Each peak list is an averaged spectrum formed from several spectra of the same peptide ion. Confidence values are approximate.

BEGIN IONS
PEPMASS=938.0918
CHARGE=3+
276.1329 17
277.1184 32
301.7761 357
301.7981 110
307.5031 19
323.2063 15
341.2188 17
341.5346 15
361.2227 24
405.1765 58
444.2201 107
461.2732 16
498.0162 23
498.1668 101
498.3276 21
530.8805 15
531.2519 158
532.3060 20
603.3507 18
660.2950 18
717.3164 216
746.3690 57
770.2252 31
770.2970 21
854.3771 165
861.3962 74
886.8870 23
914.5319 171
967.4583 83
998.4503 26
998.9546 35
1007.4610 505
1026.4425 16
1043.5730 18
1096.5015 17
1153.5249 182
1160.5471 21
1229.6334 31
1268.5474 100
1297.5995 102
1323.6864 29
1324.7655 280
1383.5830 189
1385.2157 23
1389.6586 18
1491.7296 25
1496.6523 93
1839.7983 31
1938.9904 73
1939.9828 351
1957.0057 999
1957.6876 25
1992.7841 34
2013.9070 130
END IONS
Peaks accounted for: 444.22 = y4, 531.25 = y5 +S, 660.30 = y6 +E, 717.32 = y7 +G, 854.38 = y8 +H, 967.46 = y9 +L, 1096.50 = y10 +E, 1153.52 = y11 +G, 1268.55 = y12 +D, 1383.58 = y13 +D, 1496.65 = y14 +I, 886.89 = y16(2+) +FE, 2013.91 = y19 +IGA, 1007.46 = y19(2+), 998.45 = y19-H2O(2+), 998.95 = y19-NH3(2+), 276.13 = int GAF, 405.18 = int GAFE
Top hit: M[Oxidation]KT[Phospho]SVRIGAFEIDDGELHGESPGDR (weak, 55%) or M[Oxidation]KTS[Phospho]VRIGAFEIDDGELHGESPGDR (weak, 40%)
The fragments leave the site open.

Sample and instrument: This sample is of Escherichia coli origin. Ion dissociation was performed by HCD.